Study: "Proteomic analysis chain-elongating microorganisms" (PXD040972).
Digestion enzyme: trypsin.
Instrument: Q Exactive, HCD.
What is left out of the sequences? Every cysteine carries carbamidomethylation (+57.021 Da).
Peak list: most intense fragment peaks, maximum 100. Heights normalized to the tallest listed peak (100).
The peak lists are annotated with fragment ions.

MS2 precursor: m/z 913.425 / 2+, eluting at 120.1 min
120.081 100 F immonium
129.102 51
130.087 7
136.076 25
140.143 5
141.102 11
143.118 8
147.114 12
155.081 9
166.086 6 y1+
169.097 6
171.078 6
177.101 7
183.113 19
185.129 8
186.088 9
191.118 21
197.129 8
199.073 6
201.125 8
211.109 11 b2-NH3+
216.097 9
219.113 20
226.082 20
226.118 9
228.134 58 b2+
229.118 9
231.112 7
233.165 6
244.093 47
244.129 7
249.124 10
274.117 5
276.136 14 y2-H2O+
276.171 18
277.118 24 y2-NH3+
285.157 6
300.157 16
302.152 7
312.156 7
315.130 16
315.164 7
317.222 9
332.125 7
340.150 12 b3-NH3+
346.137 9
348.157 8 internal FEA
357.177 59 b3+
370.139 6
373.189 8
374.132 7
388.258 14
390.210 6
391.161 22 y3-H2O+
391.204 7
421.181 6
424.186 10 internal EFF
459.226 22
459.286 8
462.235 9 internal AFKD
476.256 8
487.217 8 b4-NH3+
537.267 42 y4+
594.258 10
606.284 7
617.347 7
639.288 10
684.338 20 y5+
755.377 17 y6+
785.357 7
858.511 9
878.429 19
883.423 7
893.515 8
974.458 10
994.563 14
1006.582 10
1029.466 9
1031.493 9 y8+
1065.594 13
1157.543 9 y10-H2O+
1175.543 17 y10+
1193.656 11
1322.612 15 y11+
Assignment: INEFFGSFEAFKDQF (confidence 0.99)
Mods: none; Calculated mass: 1824.8359 Da; Intensity explained: 40%; Bond coverage: 9 of 14; Peptide ends: one end was not made by the enzyme